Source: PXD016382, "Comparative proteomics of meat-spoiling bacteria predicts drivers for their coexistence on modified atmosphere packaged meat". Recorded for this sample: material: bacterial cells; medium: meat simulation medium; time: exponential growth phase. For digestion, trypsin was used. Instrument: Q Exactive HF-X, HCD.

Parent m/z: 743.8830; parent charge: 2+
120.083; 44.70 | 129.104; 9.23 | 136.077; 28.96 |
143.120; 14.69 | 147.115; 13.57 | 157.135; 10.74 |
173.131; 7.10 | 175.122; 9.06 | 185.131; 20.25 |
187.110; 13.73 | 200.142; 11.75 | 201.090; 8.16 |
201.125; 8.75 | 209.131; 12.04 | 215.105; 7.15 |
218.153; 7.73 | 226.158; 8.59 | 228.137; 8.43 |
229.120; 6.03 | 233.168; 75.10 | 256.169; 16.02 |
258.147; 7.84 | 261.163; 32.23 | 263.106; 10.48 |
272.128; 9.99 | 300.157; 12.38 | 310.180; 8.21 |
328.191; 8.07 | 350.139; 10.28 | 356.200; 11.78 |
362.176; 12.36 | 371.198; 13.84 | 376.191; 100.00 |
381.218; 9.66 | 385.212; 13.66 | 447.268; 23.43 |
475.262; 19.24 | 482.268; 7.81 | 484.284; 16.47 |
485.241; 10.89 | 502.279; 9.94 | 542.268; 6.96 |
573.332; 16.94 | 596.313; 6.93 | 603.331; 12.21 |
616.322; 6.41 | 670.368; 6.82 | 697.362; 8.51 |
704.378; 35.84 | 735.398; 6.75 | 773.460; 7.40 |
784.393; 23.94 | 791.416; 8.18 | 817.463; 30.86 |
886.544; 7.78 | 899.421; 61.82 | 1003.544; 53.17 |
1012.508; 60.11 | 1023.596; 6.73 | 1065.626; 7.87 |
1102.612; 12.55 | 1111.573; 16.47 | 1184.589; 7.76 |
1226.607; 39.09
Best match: LFDVIDSTNTYAK
Posterior probability: 99%
Elemental formula: C67H103N15O23; Error: +11.0 ppm; Share of listed intensity explained: 58%; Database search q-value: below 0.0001; Measured neutral mass: 1485.751 Da
Matched peaks: [(120.083, "F immonium"), (129.104, "y1-H2O"), (136.077, "Y immonium"), (147.115, "y1"), (187.110, "internal DV-CO"), (200.142, "y2-H2O"), (201.125, "y2-NH3"), (215.105, "internal DV"), (218.153, "y2"), (229.120, "internal ID"), (233.168, "a2"), (261.163, "b2"), (263.106, "internal FD"), (328.191, "internal DVI"), (362.176, "internal FDV"), (376.191, "b3"), (381.218, "y3"), (447.268, "a4"), (475.262, "b4"), (482.268, "y4"), (596.313, "y5"), (697.362, "y6"), (784.393, "y7"), (899.421, "y8"), (1012.508, "y9"), (1111.573, "y10"), (1226.607, "y11")]
Likely interfering peptide: IAAEVWLTTGAQAR, 2+, precursor 743.91. Ions: y1 175.122, b2 185.131, b3 256.169, b4 385.212, b5 484.284, y5 502.279, y6 603.331, b6 670.368, y7 704.378, y8 817.463, y9 1003.544, y10 1102.612